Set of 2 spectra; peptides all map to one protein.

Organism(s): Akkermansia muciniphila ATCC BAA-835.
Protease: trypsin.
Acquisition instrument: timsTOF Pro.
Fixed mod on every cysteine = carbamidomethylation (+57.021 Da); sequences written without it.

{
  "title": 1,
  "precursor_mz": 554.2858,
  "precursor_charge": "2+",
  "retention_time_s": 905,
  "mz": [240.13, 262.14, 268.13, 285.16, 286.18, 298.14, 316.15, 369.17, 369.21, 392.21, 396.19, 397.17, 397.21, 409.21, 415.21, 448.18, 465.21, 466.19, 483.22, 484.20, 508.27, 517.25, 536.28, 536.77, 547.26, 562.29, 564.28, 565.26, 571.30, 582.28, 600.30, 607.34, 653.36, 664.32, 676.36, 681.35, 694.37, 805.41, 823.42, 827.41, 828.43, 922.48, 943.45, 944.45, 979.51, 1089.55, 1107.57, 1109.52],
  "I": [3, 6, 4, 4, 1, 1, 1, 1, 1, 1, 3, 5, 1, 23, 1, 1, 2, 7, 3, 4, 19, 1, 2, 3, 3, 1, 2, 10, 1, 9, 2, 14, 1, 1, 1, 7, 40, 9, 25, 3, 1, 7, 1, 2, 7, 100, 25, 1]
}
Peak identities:
262.14	y2
409.21	y3
508.27	y4
607.34	y5
694.37	y6
823.42	y7
922.48	y8
979.51	y9
285.16	b3
600.30	b6
676.36	y6-H2O
805.41	y7-H2O
268.13	b3-NH3
396.19	b4-H2O
397.17	b4-NH3
483.22	b5-H2O
484.20	b5-NH3
681.35	b7-H2O
943.45	b9-H2O
1107.57	p
298.14	VES-H2O internal
316.15	VES internal
ID: QGVESVVFDK - very high, 99%

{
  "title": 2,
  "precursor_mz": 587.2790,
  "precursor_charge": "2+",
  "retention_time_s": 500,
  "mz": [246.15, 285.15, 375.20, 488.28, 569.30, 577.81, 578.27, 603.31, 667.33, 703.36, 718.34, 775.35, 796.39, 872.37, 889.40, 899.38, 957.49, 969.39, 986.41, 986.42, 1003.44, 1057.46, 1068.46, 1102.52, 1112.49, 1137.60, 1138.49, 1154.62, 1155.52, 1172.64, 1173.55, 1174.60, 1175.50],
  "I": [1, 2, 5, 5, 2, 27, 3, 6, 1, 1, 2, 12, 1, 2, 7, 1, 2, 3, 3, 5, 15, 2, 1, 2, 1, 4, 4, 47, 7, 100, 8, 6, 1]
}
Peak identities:
246.15	y2
375.20	y3
488.28	y4
603.31	y5
718.34	y6
775.35	y7
889.40	y8
1003.44	y9
1102.52	y10
285.15	b3
872.37	y8-NH3
986.42	y9-NH3
578.27	p-H2O++
1173.55	p
ID: AVNNGDDLEAR - very high, 99%

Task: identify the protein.
Iron-containing alcohol dehydrogenase (Amuc_1911, B2UNK9).

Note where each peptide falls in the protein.
QGVESVVFDK (58-67), AVNNGDDLEAR (235-245).

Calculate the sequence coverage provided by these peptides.
The covered part amounts to 21 of 386 residues (5%).